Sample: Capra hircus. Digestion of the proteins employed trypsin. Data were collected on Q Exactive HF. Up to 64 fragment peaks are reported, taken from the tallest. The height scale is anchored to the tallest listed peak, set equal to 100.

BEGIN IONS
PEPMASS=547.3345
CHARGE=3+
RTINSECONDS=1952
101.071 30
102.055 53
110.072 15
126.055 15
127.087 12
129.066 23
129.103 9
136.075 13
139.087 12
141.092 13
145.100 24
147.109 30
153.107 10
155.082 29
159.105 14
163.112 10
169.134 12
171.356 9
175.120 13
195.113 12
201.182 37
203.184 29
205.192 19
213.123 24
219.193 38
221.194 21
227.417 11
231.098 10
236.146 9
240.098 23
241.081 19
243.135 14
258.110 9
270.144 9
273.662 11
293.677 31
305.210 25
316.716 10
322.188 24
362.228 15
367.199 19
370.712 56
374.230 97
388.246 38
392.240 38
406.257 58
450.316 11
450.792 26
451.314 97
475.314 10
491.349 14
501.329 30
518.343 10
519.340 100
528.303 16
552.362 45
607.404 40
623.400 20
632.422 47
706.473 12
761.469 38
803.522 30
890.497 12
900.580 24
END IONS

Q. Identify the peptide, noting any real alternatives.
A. (itraq8)-SPGPPPPVGVK(itraq8), 99%

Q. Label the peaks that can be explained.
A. tag ion = 305.210, b1 = 392.240, y6²⁺ = 450.792, y1 = 451.314, b3-H2O = 528.303, y3 = 607.404, y4 = 706.473, y5 = 803.522, y6 = 900.580

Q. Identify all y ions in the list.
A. y1, y3, y4, y5 and y6.

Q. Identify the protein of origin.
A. Interferon regulatory factor 2 binding protein like (IRF2BPL, A0A452E5Y3), residues 69 to 79; it is shared, with other genes numbering 1.

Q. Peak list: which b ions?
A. b1.